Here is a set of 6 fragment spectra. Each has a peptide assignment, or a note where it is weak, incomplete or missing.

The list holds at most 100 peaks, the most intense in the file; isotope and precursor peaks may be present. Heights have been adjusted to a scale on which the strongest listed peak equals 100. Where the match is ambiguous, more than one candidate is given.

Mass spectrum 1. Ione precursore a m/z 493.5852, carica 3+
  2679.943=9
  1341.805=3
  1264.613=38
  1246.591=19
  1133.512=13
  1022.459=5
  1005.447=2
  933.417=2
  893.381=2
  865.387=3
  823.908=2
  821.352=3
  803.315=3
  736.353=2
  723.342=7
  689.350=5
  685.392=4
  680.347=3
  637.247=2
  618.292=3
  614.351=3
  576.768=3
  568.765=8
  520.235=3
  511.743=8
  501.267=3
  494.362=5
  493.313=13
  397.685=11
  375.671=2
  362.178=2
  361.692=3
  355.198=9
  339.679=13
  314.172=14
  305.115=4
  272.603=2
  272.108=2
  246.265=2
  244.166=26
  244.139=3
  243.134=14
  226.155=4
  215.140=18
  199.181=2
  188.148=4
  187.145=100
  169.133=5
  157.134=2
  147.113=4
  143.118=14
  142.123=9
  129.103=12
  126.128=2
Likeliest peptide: TLLEAIDAIEQPK, carrying a calcium ion in place of two protons (+37.947 Da) at an undetermined site
Reliability: 90%
Observed mass: 1477.734 Da
Marked peaks: y1-H2O = 129.103 | y1 = 147.113 | a2 = 187.145 | a2 iso1 = 188.148 | b2 = 215.140 | y2-H2O = 226.155 | internal LE = 243.134 | internal LE iso1 = 244.139 | y2 = 244.166 | internal LEA = 314.172 | y3-NH3 = 355.198 | y4 = 501.267 | y9(2+) = 511.743 | y5 = 614.351 | y12-H2O(2+) = 680.347 | y6 = 685.392 | y12(2+) = 689.350 | y9-NH3 = 1005.447 | y10-H2O = 1133.512 | y11-H2O = 1246.591 | y11 = 1264.613

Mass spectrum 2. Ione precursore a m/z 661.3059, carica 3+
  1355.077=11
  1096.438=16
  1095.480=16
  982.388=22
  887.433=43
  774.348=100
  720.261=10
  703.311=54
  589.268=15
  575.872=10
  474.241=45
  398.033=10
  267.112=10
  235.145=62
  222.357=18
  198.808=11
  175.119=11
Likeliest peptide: VYSNDKC(cam)DIIANDQGNR
Reliability: 90%
Modifications: carbamidomethylation on C7
Bond coverage: 7 of 16
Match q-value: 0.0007
Observed mass: 1980.896 Da
Marked peaks: y1 = 175.119 | a2 = 235.145 | y4 = 474.241 | y5 = 589.268 | y6 = 703.311 | y7 = 774.348 | y8 = 887.433 | b8 = 982.388 | b9 = 1095.480

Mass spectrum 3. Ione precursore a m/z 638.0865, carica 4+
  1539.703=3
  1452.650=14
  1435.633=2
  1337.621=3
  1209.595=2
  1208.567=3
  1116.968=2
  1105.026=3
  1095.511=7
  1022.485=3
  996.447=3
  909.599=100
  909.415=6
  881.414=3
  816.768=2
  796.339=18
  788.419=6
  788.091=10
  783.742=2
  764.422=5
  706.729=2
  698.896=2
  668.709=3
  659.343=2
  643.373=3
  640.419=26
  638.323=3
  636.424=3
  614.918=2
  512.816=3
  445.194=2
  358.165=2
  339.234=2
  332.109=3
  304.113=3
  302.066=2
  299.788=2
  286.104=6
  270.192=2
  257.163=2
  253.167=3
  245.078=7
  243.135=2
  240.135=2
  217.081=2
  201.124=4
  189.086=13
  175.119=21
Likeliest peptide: TSDELVEIINQNFDLRPGVIVR + a sodium ion in place of a proton (+21.982 Da) (site open)
Reliability: 90%
Observed mass: 2548.317 Da
Marked peaks: y1 = 175.119 | b2 = 189.086 | internal DE-CO = 217.081 | internal EL = 243.135 | internal DE = 245.078 | y2-NH3 = 257.163 | internal LR = 270.192 | b3-H2O = 286.104 | b3 = 304.113 | internal SDE = 332.109 | internal SDEL = 445.194 | y9(2+) = 512.816 | y6 = 640.419 | y11(2+) = 643.373 | y17(3+) = 668.709 | y12-NH3(2+) = 698.896 | y13(2+) = 764.422 | b7 = 796.339 | y21(3+) = 816.768 | b8 = 909.415 | y8 = 909.599

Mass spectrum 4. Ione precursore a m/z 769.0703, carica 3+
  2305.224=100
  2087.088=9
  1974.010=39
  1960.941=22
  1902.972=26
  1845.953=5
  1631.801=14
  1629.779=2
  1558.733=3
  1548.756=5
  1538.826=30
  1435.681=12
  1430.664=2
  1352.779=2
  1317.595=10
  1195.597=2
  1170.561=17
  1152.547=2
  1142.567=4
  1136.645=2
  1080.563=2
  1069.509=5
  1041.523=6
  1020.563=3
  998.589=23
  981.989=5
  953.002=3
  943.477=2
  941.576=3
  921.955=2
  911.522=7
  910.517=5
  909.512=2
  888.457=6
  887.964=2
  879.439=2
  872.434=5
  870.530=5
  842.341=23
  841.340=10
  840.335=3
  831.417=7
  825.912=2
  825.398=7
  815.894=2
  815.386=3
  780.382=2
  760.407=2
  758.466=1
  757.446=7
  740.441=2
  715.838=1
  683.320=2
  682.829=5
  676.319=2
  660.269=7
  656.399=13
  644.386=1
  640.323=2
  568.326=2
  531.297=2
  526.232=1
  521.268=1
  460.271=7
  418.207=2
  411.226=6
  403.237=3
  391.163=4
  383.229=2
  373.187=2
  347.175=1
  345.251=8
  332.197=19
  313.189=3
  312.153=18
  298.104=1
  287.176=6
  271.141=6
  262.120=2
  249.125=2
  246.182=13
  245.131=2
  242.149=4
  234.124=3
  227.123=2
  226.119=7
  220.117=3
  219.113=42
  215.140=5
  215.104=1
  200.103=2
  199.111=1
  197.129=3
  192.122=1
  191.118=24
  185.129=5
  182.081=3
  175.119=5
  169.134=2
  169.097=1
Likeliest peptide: unassigned
Observed mass: 2304.189 Da

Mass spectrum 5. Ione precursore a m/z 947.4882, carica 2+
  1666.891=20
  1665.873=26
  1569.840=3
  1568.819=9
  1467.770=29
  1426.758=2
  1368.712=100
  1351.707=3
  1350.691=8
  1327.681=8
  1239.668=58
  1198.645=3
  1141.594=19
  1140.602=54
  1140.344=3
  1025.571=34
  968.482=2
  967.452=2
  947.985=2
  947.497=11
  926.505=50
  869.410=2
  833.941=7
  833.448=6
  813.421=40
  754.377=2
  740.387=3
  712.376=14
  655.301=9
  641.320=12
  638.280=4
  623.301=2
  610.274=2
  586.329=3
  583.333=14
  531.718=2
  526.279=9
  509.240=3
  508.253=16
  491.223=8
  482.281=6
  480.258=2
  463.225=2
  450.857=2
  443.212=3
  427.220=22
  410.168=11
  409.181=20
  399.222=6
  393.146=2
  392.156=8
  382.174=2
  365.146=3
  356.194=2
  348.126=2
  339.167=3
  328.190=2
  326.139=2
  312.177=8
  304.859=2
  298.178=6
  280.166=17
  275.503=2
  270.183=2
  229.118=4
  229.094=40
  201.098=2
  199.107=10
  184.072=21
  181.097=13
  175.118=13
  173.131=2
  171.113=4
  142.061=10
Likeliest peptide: (cam)-GNPTVEVDVLTETGLHR
Reliability: 65%
Close rivals: anything else (prob. 35%)
Observed mass: 1892.962 Da
Marked peaks: internal GL = 171.113 | y1 = 175.118 | internal PT-H2O = 181.097 | internal PT = 199.107 | a2 = 201.098 | b2 = 229.094 | internal VE = 229.118 | internal PTV-H2O = 280.166 | internal PTV = 298.178 | y2 = 312.177 | internal VEV = 328.190 | b4-H2O = 409.181 | b4-NH3 = 410.168 | internal PTVE = 427.220 | internal VEVD = 443.212 | y4 = 482.281 | b5-H2O = 508.253 | b5-NH3 = 509.240 | y5 = 583.333 | b6-NH3 = 638.280 | b6 = 655.301 | y6 = 712.376 | b7 = 754.377 | y7 = 813.421 | y15(2+) = 833.448 | b8 = 869.410 | y8 = 926.505 | b9 = 968.482 | y9 = 1025.571 | y10 = 1140.602 | y11 = 1239.668 | y12-H2O = 1350.691 | y12 = 1368.712 | y13 = 1467.770 | y14 = 1568.819 | y15 = 1665.873

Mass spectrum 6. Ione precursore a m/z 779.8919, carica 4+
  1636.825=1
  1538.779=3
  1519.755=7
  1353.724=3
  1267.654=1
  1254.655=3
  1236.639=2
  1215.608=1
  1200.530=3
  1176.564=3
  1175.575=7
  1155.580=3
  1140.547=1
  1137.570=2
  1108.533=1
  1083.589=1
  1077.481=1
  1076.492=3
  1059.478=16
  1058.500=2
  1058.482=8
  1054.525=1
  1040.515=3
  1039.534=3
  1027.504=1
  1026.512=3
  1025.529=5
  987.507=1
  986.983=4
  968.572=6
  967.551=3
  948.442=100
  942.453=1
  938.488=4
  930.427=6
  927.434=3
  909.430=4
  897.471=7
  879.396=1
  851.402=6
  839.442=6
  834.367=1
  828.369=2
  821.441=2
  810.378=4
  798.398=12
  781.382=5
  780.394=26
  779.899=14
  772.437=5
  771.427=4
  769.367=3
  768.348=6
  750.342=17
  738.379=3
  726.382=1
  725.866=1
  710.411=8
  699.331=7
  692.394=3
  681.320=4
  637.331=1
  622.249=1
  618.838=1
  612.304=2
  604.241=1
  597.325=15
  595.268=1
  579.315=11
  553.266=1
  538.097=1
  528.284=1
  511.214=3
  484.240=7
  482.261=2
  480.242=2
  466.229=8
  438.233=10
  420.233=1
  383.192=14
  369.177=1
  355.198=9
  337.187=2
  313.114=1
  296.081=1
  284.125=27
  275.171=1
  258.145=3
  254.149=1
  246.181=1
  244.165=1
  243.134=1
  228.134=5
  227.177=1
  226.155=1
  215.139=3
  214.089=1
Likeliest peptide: none found
Observed mass: 3115.538 Da

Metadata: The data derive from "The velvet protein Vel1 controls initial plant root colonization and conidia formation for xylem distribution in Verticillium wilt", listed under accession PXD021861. The specimen is from Verticillium dahliae JR2. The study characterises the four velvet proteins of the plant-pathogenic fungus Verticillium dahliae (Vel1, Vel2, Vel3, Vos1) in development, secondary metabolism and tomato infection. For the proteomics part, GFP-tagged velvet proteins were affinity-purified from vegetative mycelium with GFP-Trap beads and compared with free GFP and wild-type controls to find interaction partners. Protein cleavage by trypsin. Data acquired on Q Exactive HF. Fragment peaks have been charge-reduced to 1+ wherever their charge could be determined.